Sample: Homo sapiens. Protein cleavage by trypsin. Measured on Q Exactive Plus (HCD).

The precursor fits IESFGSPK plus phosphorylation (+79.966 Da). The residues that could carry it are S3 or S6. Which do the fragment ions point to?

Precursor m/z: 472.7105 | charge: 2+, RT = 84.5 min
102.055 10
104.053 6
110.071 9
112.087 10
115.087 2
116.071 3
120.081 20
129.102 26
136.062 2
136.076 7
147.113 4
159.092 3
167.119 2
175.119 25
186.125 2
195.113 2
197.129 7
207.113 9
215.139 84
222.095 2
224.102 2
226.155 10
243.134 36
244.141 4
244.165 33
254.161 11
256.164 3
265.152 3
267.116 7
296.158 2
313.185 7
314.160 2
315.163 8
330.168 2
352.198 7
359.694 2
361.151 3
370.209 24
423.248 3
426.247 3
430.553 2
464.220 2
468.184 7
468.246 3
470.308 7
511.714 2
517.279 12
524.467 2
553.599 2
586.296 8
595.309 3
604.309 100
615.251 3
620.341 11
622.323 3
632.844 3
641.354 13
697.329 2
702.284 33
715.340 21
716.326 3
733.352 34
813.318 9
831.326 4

The modification lies on S6, hence IESFGS[Phospho]PK. The assignment to S6 agrees with b3 at 330.168, y4 at 468.184 and y5 at 615.251, while the assignment to S3 does not.

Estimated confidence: 99%
Peak identities:
ion	m/z
Imm-E	102.055
Imm-F	120.081
y1-18	129.102
y1	147.113
a2	215.139
y2-18	226.155
b2	243.134
y2	244.165
y3-98	313.185
b3	330.168
y4-98	370.209
y4	468.184
y5-98	517.279
y6-98	604.309
y5	615.251
y6	702.284
y7-98	733.352
y7-18	813.318
y7	831.326